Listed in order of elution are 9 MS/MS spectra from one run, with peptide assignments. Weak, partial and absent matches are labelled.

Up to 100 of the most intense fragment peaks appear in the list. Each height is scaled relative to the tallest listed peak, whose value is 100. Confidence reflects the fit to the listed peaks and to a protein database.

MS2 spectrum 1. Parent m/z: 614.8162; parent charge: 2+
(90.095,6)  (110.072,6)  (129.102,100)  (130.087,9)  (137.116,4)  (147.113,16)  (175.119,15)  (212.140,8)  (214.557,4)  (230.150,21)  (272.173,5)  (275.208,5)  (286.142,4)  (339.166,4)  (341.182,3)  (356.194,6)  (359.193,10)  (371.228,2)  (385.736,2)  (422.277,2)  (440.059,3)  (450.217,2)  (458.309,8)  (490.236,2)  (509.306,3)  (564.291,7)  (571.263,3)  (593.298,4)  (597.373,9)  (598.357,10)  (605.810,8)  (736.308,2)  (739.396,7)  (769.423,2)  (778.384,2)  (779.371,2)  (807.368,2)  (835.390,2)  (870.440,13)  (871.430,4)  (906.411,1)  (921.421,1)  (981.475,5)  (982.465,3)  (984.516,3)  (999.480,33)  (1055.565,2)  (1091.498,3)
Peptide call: TKEMTESFKK
Estimated confidence: near certain
Matched peaks:
129.102	y1-H2O
999.480	y8
230.150	b2
147.113	y1
870.440	y7
359.193	b3
130.087	y1-NH3
212.140	b2-H2O
605.810	prec-H2O^2
564.291	y9^2
739.396	y6
275.208	y2
981.475	y8-H2O
509.306	y4
982.465	y8-NH3
341.182	b3-H2O
490.236	b4
422.277	y3

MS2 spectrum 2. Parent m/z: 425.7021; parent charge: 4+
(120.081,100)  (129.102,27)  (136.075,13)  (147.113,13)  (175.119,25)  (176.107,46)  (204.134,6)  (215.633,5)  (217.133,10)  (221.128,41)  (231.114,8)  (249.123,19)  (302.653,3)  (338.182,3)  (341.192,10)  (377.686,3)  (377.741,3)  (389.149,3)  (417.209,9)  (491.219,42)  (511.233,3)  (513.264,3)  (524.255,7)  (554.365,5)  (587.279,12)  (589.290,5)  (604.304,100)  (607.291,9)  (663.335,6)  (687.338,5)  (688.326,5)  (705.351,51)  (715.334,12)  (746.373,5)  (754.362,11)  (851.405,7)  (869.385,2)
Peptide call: MSTSQNSIPFEHHGK
Estimated confidence: very likely
Matched peaks:
120.081	immonium F
129.102	y1-H2O
147.113	y1
754.362	y6
341.192	y3
607.291	y5
417.209	y7-H2O^2
231.114	y4-NH3^2
851.405	y7
204.134	y2
589.290	y5-H2O
377.686	y6^2
389.149	b4-H2O

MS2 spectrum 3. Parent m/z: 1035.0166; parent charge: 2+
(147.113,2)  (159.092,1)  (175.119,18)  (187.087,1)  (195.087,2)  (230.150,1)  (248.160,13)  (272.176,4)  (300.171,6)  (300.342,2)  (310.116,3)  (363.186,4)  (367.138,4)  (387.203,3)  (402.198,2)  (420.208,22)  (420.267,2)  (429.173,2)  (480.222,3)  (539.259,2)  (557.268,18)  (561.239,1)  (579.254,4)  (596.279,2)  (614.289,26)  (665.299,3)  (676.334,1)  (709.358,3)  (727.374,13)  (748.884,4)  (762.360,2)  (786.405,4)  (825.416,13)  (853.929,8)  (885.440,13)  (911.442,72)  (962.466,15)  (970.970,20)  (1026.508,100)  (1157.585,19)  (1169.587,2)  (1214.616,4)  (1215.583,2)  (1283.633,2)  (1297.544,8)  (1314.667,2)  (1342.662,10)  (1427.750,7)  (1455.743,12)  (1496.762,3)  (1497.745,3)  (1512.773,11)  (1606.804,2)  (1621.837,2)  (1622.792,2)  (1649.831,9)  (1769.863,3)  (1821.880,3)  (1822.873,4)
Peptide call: LWSWGRNEKGQLGHGDTK
Estimated confidence: near certain
Matched peaks:
1026.508	prec-NH3^2
911.442	b16^2
614.289	y6
420.208	y4
1157.585	b9
557.268	y5
825.416	b14^2
727.374	y7
885.440	y16^2
248.160	y2
1455.743	b12
1512.773	b13
1342.662	b11
1649.831	b14
853.929	b15^2
1427.750	a12
300.171	b2
1214.616	b10
363.186	y3
748.884	y14^2
1822.873	b16 13C
272.176	a2
786.405	b6
367.138	internal GHGD
1769.863	y16
1496.762	y14
310.116	internal HGD
387.203	b3
709.358	y7-H2O
1821.880	b16
1314.667	a11
539.259	y5-H2O
147.113	y1
1283.633	y12
1169.587	y11
596.279	y6-H2O
1621.837	a14
195.087	internal GH
402.198	y4-H2O
230.150	y2-H2O
159.092	immonium W

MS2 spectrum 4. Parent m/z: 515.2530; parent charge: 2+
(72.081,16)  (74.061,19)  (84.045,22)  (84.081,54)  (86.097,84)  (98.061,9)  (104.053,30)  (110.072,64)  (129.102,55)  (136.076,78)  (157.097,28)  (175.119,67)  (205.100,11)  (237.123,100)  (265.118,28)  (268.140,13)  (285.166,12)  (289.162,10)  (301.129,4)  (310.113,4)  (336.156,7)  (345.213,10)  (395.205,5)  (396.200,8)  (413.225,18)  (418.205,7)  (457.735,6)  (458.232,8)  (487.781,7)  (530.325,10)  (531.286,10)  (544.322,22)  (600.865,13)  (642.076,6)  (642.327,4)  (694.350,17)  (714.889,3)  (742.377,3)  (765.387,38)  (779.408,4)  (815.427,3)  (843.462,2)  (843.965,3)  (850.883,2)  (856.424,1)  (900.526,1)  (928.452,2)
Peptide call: TYAYLENR
Estimated confidence: near certain
Matched peaks:
237.123	a2
86.097	immonium L/I
136.076	immonium Y
175.119	y1
765.387	y6
265.118	b2
84.045	immonium E-H2O
74.061	a1
694.350	y5
289.162	y2
531.286	y4
336.156	b3
418.205	y3
928.452	y7

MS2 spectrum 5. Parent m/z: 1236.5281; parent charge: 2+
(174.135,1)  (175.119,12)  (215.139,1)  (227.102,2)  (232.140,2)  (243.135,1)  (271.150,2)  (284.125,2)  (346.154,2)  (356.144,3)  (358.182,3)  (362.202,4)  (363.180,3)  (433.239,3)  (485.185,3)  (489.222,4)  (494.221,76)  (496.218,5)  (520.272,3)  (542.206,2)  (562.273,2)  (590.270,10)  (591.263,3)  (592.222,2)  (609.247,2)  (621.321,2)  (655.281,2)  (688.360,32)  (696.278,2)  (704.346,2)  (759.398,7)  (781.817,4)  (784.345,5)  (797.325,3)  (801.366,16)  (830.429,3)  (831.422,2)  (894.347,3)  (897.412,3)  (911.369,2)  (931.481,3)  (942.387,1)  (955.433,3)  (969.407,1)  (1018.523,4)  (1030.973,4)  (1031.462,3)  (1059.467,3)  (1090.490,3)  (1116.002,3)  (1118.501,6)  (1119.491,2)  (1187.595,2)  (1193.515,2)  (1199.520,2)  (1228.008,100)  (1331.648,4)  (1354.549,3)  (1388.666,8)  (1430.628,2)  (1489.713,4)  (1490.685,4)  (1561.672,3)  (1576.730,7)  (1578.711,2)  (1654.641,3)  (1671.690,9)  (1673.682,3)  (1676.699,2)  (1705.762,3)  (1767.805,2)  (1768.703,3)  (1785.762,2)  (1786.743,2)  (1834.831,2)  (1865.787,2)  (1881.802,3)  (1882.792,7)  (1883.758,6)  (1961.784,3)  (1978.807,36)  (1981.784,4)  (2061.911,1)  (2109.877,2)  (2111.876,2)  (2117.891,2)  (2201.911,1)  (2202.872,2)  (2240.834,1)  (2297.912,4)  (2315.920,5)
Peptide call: RNSMTPNPGYQPSMNTSDMMGR
Estimated confidence: near certain
Matched peaks:
1228.008	prec-NH3^2
494.221	y4
801.366	b7
175.119	y1
590.270	b5
1671.690	y15
1882.792	y17
1118.501	b10
2315.920	y21
784.345	b7-NH3
2297.912	b21
489.222	b4
797.325	y7
1961.784	b18-NH3
894.347	y8-NH3
1561.672	b14
1354.549	y12
358.182	b3
1654.641	y15-NH3
955.433	b9
1768.703	y16-NH3
363.180	y3
271.150	b2
346.154	y3-NH3
232.140	y2
696.278	y6
609.247	y5
911.369	y8
1430.628	b13
592.222	y5-NH3
2109.877	b19
562.273	a5
2201.911	y20

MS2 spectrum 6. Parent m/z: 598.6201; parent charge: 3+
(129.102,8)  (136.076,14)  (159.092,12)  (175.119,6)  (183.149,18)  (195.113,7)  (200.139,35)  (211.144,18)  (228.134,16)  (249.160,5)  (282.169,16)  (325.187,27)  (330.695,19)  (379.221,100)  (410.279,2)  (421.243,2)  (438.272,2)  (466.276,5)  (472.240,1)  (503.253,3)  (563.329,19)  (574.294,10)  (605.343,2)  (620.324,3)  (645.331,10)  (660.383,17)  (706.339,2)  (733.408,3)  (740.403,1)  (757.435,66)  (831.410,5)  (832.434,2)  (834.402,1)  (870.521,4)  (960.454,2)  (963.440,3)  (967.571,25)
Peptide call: KIDDFSQEWAAQAER
Estimated confidence: very likely
Matched peaks:
159.092	immonium W
574.294	y5
645.331	y6
175.119	y1
831.410	y7
503.253	y4
963.440	b8
960.454	y8
706.339	b6
834.402	b7
472.240	b4
Probably co-isolated: NLPLPPPPPPR, charge 2, m/z 597.85; its peaks: b2 228.134, b3 325.187, b4 438.272, y4 466.276, y5 563.329, y6 660.383, y7 757.435, y8 870.521, y9 967.571

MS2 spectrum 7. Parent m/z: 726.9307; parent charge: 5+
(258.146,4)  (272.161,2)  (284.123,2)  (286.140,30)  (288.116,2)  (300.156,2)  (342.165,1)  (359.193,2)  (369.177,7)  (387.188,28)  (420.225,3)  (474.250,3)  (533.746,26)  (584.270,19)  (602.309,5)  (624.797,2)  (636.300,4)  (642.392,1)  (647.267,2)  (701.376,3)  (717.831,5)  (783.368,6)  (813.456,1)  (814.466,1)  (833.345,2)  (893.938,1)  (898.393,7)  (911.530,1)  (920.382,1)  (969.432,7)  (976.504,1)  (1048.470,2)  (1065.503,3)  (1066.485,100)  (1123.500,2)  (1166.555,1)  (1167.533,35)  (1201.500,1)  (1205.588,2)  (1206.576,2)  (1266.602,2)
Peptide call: SGFWYLCRTQGVDGDHCM[Oxidation]TSDTATAPLVQAMPR
Estimated confidence: toss-up
Matched peaks:
602.309	y5
474.250	y4
701.376	y6
911.530	y8
814.466	y7

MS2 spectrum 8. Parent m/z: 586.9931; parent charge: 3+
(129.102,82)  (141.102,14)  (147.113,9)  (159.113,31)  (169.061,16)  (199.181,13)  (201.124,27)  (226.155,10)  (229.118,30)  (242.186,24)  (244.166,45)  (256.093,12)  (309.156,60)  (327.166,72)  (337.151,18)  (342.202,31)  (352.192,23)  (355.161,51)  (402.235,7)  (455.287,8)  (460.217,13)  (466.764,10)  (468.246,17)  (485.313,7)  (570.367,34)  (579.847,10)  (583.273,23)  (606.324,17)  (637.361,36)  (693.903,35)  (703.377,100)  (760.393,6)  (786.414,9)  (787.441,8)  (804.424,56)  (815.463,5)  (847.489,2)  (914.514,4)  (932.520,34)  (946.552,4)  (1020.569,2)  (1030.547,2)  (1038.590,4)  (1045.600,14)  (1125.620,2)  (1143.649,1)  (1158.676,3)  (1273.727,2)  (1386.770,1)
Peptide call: EGSVLDILKTPGFASPK
Estimated confidence: near certain
Matched peaks:
703.377	y7
129.102	y1-H2O
804.424	y8
355.161	b4-H2O
244.166	y2
637.361	y12^2
693.903	y13^2
932.520	y9
342.202	internal LDI
229.118	internal LD
201.124	internal LD-CO
242.186	internal LK
352.192	y7^2
583.273	b6-H2O
606.324	y6
468.246	b5-H2O
169.061	b2-H2O
1045.600	y10
460.217	internal PGFAS
256.093	b3-H2O
466.764	y9^2
579.847	y11^2
226.155	y2-H2O
786.414	y8-H2O
147.113	y1
455.287	internal LDIL
402.235	y4
815.463	y16^2
914.514	y9-H2O
1038.590	b10-H2O

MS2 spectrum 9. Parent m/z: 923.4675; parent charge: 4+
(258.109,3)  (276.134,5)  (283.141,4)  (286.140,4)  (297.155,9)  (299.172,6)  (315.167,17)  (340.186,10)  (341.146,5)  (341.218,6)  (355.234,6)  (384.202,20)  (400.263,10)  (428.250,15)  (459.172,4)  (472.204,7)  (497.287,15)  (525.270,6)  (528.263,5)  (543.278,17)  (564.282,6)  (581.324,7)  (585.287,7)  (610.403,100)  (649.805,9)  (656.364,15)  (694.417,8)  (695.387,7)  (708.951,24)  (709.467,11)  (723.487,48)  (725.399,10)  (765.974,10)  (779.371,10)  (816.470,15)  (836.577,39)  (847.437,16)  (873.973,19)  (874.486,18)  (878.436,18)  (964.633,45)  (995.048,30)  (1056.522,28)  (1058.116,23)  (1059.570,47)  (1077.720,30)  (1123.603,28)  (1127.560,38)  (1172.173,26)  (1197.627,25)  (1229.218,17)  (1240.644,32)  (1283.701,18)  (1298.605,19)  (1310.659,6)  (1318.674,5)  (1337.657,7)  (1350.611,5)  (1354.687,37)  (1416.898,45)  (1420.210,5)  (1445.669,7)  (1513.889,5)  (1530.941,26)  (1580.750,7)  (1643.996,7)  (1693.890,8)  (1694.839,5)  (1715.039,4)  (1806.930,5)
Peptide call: FVHLLDQSDQDFQEELDLMKMREEVITLIR
Estimated confidence: very likely
Matched peaks:
1059.570	y17^2
995.048	y16^2
1123.603	y18^2
384.202	b3
1298.605	b11
497.287	b4
816.470	y13^2
725.399	b6
649.805	b11^2
1445.669	b12
528.263	b9^2
1318.674	y21^2

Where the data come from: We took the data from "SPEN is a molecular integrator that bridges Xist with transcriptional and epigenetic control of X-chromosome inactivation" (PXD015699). Taxon: Mus musculus. Proteolysis: trypsin. MS/MS on Q Exactive HF-X, fragmentation by HCD.